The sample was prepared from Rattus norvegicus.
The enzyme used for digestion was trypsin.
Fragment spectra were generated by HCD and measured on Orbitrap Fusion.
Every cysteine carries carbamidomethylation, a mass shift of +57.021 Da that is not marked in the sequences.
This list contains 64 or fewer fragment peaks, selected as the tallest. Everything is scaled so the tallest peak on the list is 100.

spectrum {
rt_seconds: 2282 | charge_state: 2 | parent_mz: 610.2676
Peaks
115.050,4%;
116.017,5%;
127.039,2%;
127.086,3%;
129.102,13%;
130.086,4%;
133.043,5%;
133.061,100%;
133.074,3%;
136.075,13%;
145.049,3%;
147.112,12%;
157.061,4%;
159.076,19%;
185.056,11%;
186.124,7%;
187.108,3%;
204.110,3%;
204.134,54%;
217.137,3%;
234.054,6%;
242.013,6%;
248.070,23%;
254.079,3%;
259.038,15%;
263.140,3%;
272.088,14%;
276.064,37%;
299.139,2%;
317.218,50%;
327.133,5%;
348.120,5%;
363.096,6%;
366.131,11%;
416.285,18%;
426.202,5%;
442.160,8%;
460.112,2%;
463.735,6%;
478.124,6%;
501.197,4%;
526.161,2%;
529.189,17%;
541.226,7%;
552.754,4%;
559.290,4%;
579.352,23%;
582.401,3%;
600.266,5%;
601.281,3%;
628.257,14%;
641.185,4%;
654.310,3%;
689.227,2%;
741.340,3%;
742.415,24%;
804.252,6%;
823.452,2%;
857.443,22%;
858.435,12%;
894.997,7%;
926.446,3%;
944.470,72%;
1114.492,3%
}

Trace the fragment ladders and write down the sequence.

The precursor sits at m/z 610.2676 with charge 2+, so the neutral mass is 1218.521 Da.

y ions: C-terminus first, starting mass water plus a proton (19.018):
y1 147.112: +128.094 = K
y2 204.134: +57.022 = G
y3 317.218: +113.084 = L/I
y4 416.285: +99.067 = V
y5 579.352: +163.067 = Y
y6 742.415: +163.063 = Y
y7 857.443: +115.028 = D
y8 944.470: +87.027 = S
Spacing between the final y ion and MH+: 275.06 = possibly C(+57.02) + D (order not shown)

Beginning at a proton (1.007), read the b ions from the N-terminus:
b2 276.064: +275.057 = possibly C(+57.02) + D (order not shown)
b3 363.096: +87.032 = S
b4 478.124: +115.028 = D
b5 641.185: +163.061 = Y
b6 804.252: +163.067 = Y

Together the steps give {275.057}SDYYVLGK, with each open stretch written as its mass. L stands for leucine or isoleucine, which have the same mass.

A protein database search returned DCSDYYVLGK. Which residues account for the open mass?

275.057: DC[+57.0215], 275.058 by calculation
Total: 1218.523 Da calculated, 1218.521 Da from the precursor.

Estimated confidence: secure, 99%
Fragment annotation:
- y8, 944.470
- y2, 204.134
- y3, 317.218
- b2, 276.064
- y6, 742.415
- y5, 579.352
- a2, 248.070
- y7, 857.443
- y4, 416.285
- int(SDYY), 529.189
- y1-H2O, 129.102
- Y immonium, 136.075
- y1, 147.112
- int(SDY), 366.131
- int(DYY), 442.160
- int(DYYV), 541.226
- y2-H2O, 186.124
- b3, 363.096
- b4, 478.124
- b6, 804.252
- y8-H2O(2+), 463.735
- C(cam) immonium, 133.043
- int(YY), 327.133
- int(SDY-H2O), 348.120
- int(YYV), 426.202
- b5, 641.185
- y1-NH3, 130.086
- y9(2+), 552.754
- y2-NH3, 187.108
- int(YV), 263.140
- int(CSDY), 526.161
- b4-H2O, 460.112
- int(YY-CO), 299.139